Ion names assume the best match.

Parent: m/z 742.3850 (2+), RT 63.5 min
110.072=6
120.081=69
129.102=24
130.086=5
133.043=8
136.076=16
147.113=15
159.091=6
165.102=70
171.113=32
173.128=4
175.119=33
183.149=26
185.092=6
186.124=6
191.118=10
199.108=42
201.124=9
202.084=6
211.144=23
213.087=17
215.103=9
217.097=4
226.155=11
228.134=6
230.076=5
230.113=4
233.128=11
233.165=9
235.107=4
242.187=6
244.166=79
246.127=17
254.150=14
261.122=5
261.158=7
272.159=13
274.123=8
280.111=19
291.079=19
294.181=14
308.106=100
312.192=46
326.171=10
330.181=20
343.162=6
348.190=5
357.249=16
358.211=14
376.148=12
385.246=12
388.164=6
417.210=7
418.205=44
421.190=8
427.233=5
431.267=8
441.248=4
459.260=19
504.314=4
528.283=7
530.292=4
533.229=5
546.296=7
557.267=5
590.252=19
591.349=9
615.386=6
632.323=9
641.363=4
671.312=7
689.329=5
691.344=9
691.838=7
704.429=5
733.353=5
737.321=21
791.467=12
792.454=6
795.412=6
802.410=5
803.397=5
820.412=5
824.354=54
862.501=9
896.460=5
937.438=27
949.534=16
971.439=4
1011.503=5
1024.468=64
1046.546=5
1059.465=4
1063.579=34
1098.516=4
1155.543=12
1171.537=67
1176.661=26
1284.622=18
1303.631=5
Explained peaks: y1 +K = 147.11 | y2 +P = 244.17 | y3 +I = 357.25 | y4 +F = 504.31 | y5 +S = 591.35 | y6 +L = 704.43 | y7 +S = 791.47 | y8 +A = 862.50 | y9 +S = 949.53 | y10 +N = 1063.58 | y11 +I = 1176.66 | b2 +FC[Carbamidomethyl] = 308.11 | b3 +I = 421.19 | y1-H2O = 129.10 | y1-NH3 = 130.09 | y2-H2O = 226.16 | y10-NH3 = 1046.55 | a2 = 280.11 | internal ASL-H2O = 254.15 | internal ASL = 272.16 | internal LSF-H2O = 330.18 | internal LSF = 348.19 | internal FIP = 358.21 | internal C[Carbamidomethyl]IN = 388.16 | imm(F) = 120.08 | imm(C(cam)) = 133.04
ID: FC[Carbamidomethyl]INSASLSFIPK (confidence 0.99)
Mods: carbamidomethylation on C2; Formula: C68H106N16O19S; Theoretical neutral mass: 1482.7541 Da; Bond coverage: 11 of 12; From protein: DNA replication ATP-dependent helicase/nuclease (PSYICH_LOCUS5524, A0A9P0CUV4); Organism: Psylliodes chrysocephalus; Precursor neutral mass: 1482.755 Da; Order not shown by the fragments: F1-C2

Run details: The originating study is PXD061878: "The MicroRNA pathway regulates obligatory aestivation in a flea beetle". Sample origin: Psylliodes chrysocephalus. Sample conditions: material: whole body, adult females (pool of 4). Proteins were proteolysed with trypsin. Fragment spectra were generated by HCD and measured on Q Exactive.